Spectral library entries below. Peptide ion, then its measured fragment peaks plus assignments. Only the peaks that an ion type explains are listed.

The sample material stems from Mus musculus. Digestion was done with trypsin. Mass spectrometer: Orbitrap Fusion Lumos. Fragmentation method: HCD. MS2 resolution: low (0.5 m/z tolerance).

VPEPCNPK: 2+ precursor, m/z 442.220
129.2 : 16% y1-H2O
147.1 : 12% y1
169.1 : 13% a2
197.2 : 8% b2
226.2 : 9% y2-H2O
227.2 : 34% y2-NH3
244.2 : 23% y2
341.2 : 8% y3-NH3
358.3 : 6% y3
392.8 : 46% y7++
461.2 : 6% y4
558.3 : 100% y5
559.2 : 24% y5 M+1
669.3 : 10% y6-H2O
687.3 : 18% y6
688.3 : 6% y6 M+1
784.3 : 15% y7
How sure: very high, 99%

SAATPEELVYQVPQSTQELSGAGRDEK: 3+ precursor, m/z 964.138
159.1 : 35% b2
230.1 : 49% b3
274.2 : 12% y4++
313.1 : 16% b4-H2O
331.2 : 19% b4
391.2 : 18% y3
568.3 : 30% y16+++
604.3 : 29% y5
732.4 : 16% y7
748.4 : 13% b14-H2O++
793.1 : 14% y15-H2O++
801.8 : 50% y15++
819.4 : 27% y8
851.6 : 21% y16++ or b16++
915.6 : 14% y17++ or b17++
932.4 : 17% y9
958.4 : 18% p-H2O+++
997.2 : 27% y18++
1046.8 : 16% y19++
1061.5 : 12% y10 or b10
1223.2 : 13% y22-H2O++
1280.6 : 15% y23++
1377.7 : 17% y13
1585.8 : 10% y15-NH3
1602.8 : 100% y15
1603.8 : 45% y15 M+1
1702.0 : 13% y16 or b16
How sure: very high, 99%

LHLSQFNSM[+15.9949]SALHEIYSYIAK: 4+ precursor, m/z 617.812
218.2 : 54% y2
223.1 : 29% a2
251.1 : 100% b2
364.3 : 63% b3
433.3 : 25% b4-H2O
494.4 : 24% y4
538.0 : 33% b9++ or b14+++
579.3 : 77% b5
580.4 : 35% b5 M+1
581.3 : 36% y5
698.1 : 86% y12++
726.4 : 41% b6
744.4 : 48% y6
771.5 : 32% y13++
822.4 : 38% b7-H2O
857.5 : 36% y7
872.3 : 30% y15++
986.6 : 38% y8
987.6 : 23% y8 M+1
1123.6 : 24% y9
How sure: very high, 99%

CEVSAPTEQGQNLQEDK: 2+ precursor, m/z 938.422
233.1 : 54% b2
244.1 : 9% y2-H2O
262.2 : 22% y2
332.2 : 28% b3
373.2 : 37% y3-H2O
391.2 : 20% y3
401.2 : 44% b4-H2O
419.2 : 11% b4
472.2 : 11% b5-H2O
519.3 : 16% y4
632.3 : 15% y5
694.0 : 63% y12++
729.4 : 17% y13++ or y6-NH3
746.4 : 25% y6
747.4 : 9% y6 M+1
874.4 : 18% y7
931.5 : 44% y8
932.4 : 12% y8 M+1
1042.5 : 21% y9-NH3
1059.6 : 24% y9
1188.6 : 27% y10
1289.6 : 15% y11
1369.7 : 18% y12-NH3
1386.7 : 100% y12
1387.7 : 49% y12 M+1
1457.7 : 10% y13
1544.8 : 10% y14
How sure: very high, 99%

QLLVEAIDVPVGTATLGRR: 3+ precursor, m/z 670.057
175.2 : 6% y1
214.2 : 25% a2
224.2 : 13% b2-H2O
242.2 : 19% b2
338.2 : 14% b3-NH3
355.3 : 15% b3
356.2 : 3% b3 M+1
371.2 : 3% y3-NH3
437.3 : 6% b4-NH3
514.5 : 31% y10++
564.0 : 95% y11++
621.5 : 22% y12++
664.2 : 46% p-H2O+++
678.1 : 30% y13++
713.6 : 65% y14++
769.2 : 18% y15-H2O++
778.1 : 100% y15++
814.4 : 4% y8-NH3
827.7 : 72% y16++
864.5 : 7% b8-H2O
884.2 : 85% y17++
940.7 : 8% y18++
1010.6 : 10% y10-NH3
1011.6 : 5% y10-NH3 M+1
1027.6 : 10% y10
1028.6 : 4% y10 M+1
How sure: very high, 99%